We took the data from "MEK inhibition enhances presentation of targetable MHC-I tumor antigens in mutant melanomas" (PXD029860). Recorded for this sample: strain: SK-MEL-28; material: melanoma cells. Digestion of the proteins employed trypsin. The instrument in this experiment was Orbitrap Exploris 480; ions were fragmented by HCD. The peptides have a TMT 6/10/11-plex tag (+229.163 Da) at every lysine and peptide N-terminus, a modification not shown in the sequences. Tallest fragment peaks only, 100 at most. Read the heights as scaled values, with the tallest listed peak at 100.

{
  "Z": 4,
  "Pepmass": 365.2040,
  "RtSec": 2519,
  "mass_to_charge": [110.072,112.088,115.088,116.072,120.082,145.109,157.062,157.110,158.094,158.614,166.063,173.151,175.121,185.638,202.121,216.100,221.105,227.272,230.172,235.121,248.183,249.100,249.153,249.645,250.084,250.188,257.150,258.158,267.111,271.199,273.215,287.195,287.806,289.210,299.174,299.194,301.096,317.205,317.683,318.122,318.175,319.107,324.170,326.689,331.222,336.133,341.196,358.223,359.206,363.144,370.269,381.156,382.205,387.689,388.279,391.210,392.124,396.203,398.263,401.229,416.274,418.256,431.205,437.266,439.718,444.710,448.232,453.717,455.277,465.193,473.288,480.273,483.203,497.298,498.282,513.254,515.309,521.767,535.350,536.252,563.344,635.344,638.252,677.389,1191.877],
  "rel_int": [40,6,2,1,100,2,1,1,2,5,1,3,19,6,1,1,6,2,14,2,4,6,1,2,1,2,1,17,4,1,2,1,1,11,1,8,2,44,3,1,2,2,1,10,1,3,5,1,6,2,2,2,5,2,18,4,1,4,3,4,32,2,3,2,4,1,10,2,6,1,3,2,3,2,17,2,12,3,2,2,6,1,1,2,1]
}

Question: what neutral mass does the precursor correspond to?
Taking the proton mass 1.00728 off the m/z and then multiplying by 4 gives 1456.787 Da.

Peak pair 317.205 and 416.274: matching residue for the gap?
Spacing 99.069 -> valine (V), residue mass 99.068.

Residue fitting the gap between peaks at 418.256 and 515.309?
gap=97.053; residue=proline (P); residue mass=97.053

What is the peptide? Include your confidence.
SVFNEHPSRR
Estimated confidence: confident
Other contenders: none in contention

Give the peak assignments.
120.08 imm(F), 317.21 b1, 110.07 imm(H), 416.27 b2, 175.12 y1, 388.28 a2, 258.16 y4 2+, 498.28 y4-NH3, 230.17 tag ion, 515.31 y4, 289.21 a1, 448.23 y7 2+, 326.69 y5 2+, 563.34 b3, 249.10 int. EH-H2O, 112.09 imm(R-NH3), 341.20 int. PSR, 382.21 y6-H2O 2+, 439.72 y7-NH3 2+, 391.21 y6 2+, 401.23 y3-NH3, 267.11 int. EH, 317.68 y5-H2O 2+, 398.26 b2-H2O, 521.77 y8 2+, 318.18 y5-NH3 2+, 497.30 y4-H2O, 249.65 y4-NH3 2+, 513.25 y8-NH3 2+, 363.14 int. NEH-H2O, 677.39 b4, 418.26 y3, 235.12 int. HP, 535.35 a3, 381.16 int. NEH, 158.09 y1-NH3, 635.34 y5-NH3, 157.11 y1-H2O, 331.22 y2, 249.15 y4-H2O 2+